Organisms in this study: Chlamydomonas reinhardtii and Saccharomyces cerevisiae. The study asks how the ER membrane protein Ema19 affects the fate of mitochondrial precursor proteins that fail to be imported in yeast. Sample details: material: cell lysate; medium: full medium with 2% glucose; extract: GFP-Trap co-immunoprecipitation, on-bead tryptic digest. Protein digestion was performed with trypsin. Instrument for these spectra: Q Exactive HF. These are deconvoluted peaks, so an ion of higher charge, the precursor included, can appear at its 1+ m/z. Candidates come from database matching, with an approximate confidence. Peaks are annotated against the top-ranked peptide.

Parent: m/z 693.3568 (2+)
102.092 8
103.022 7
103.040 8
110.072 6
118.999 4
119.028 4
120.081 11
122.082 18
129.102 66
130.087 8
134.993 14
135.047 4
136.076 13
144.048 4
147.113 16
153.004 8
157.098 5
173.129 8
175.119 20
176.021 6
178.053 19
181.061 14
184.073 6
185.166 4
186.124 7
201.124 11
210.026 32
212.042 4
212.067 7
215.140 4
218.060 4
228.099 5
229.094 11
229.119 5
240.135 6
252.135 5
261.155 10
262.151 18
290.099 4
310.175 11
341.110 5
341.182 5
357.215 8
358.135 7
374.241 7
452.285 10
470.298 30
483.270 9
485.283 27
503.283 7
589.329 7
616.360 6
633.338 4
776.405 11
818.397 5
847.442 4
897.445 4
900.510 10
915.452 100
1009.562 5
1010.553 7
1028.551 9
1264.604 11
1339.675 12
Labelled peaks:
  147.113 y1
  261.155 y2
  374.241 y3
  503.283 y4
  616.360 y5
  900.510 y8
  229.094 b2
  358.135 b3
  129.102 y1-H2O
  130.087 y1-NH3
  357.215 y3-NH3
  1010.553 y9-H2O
  212.067 b2-NH3
  341.110 b3-NH3
Potential peptides:
1. NNEQGNILEINK (0.90)
Modified residues: none
Cleavages seen: 8 of 11
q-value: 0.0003
Protein: GTP-binding protein YPT10 (YPT10, P38146)
Residues the ladder does not order: G5-I7